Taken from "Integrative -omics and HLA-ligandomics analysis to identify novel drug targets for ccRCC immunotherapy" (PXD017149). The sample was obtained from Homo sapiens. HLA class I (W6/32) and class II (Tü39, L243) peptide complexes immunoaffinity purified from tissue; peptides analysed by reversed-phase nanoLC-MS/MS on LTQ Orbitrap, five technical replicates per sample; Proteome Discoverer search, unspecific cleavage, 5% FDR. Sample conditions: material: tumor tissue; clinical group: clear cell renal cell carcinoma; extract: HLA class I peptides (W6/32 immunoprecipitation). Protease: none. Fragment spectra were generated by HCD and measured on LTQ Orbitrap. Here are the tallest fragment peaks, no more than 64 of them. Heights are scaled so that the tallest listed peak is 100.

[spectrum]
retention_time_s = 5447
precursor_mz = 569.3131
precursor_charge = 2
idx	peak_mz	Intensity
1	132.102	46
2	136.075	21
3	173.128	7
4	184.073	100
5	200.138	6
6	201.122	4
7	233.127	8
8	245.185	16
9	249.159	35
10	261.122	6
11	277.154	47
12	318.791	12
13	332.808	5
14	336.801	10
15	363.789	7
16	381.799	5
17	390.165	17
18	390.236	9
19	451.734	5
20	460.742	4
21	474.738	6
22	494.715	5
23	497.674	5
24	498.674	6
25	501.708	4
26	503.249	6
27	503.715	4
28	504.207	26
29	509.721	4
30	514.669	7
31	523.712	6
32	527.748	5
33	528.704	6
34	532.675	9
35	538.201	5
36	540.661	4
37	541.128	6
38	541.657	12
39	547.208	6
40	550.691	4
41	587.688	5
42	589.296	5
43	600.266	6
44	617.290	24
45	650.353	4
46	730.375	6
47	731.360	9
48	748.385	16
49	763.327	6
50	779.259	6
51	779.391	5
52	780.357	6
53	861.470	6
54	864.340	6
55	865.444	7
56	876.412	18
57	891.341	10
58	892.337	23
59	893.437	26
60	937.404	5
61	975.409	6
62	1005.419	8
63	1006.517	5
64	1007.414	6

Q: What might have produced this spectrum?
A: YLLPYENLL [99%]

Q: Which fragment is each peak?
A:
* 132.10 = y1
* 245.19 = y2
* 748.39 = y6
* 861.47 = y7
* 277.15 = b2
* 390.24 = b3
* 650.35 = b5
* 779.39 = b6
* 893.44 = b7
* 1006.52 = b8
* 730.38 = y6-18
* 731.36 = y6-17
* 876.41 = b7-17
* 249.16 = a2
* 865.44 = a7
* 390.17 = int PYE
* 503.25 = int LPYE
* 504.21 = int PYEN
* 617.29 = int PYENL
* 136.08 = imm. Y

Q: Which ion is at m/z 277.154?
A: m/z 277.154 is assigned as b2, that is, the first 2 residues (YL), charge 1+.

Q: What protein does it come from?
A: Nuclear pore complex protein Nup160 (NUP160, Q12769), residues 578 to 586.